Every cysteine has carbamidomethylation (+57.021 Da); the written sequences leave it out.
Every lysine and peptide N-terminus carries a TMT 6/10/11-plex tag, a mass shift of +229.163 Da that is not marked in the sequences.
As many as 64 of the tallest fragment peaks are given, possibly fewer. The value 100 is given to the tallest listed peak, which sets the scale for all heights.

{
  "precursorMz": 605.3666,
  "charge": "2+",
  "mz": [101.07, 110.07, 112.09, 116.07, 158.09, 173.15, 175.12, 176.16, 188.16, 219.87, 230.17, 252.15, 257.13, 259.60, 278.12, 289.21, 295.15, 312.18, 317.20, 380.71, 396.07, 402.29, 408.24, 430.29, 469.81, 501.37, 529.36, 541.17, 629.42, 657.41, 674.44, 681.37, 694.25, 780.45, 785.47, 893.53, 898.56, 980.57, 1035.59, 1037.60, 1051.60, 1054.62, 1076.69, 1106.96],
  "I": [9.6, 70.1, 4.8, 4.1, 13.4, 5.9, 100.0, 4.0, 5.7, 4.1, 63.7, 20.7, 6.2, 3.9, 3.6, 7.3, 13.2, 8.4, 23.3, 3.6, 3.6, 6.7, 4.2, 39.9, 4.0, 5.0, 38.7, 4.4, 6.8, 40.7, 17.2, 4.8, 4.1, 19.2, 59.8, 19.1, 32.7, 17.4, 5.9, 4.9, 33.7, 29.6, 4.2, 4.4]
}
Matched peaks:
mz,ion
175.12,y1
110.07,imm(H)
230.17,intact tag
785.47,b5
657.41,b4
430.29,b2
529.36,b3
898.56,b6
317.20,b1
780.45,y6
893.53,y7
158.09,y1-NH3
295.15,y2-NH3
101.07,imm(Q)
312.18,y2
289.21,a1
629.42,a4
402.29,a2
257.13,internal QQ
501.37,a3
681.37,y5
112.09,imm(R-NH3)
408.24,y3-NH3
Match: SIVQQLHR
Reliability: confident
Also possible: none close
Precursor mass error: -0.5 ppm
Share of listed intensity explained: 76%
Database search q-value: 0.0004
Protein: Ribosomal protein S6 kinase alpha-3 (RPS6KA3, P51812)
Taxon: Homo sapiens
Measured neutral mass: 1208.719 Da
Order not fixed by the main ion series: none

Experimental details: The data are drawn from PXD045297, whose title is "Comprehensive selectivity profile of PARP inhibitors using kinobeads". The sample analysed here came from Homo sapiens. Proteolysis was carried out with trypsin.